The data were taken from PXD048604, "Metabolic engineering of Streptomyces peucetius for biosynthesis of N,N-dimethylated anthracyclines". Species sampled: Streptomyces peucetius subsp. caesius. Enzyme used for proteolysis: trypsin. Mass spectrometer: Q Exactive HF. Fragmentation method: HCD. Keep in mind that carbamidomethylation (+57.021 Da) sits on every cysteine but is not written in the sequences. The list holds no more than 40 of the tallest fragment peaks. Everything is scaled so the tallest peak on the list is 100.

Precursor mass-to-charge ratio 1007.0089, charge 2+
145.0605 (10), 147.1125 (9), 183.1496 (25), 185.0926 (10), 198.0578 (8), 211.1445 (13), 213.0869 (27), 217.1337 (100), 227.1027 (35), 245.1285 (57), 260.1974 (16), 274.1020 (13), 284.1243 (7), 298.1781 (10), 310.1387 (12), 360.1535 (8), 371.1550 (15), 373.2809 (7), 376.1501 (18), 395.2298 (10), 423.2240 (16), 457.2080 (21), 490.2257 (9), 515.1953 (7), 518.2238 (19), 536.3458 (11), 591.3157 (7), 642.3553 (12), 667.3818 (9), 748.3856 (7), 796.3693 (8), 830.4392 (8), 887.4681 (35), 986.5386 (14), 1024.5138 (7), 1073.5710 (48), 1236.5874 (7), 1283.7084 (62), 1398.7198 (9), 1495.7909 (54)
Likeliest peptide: SGEPFPDPISVGYMYILK, 0.99
PTMs: none | Precursor error: +3.3 ppm | Share of listed intensity explained: 92% | Backbone bonds with an ion: 15 of 17 | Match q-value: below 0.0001 | Neutral mass: 2012.003 Da | Residues whose order the peaks leave open: S1-G2, P8-I9
Annotation:
145.0605 b2
147.1125 y1
183.1496 internal-PI-CO
185.0926 internal-PD-CO
211.1445 internal-PI
213.0869 internal-PD
217.1337 internal-PF-CO
227.1027 internal-EP
245.1285 internal-PF
260.1974 y2
274.1020 b3
284.1243 internal-GEP
298.1781 internal-PIS
310.1387 internal-PDP
360.1535 internal-FPD
371.1550 b4
373.2809 y3
423.2240 internal-PDPI
457.2080 internal-PFPD
490.2257 a5
515.1953 internal-GYMY
518.2238 b5
536.3458 y4
642.3553 y11(2+)
667.3818 y5
748.3856 y13(2+)
830.4392 y6
887.4681 y7
986.5386 y8
1073.5710 y9
1283.7084 y11
1398.7198 y12
1495.7909 y13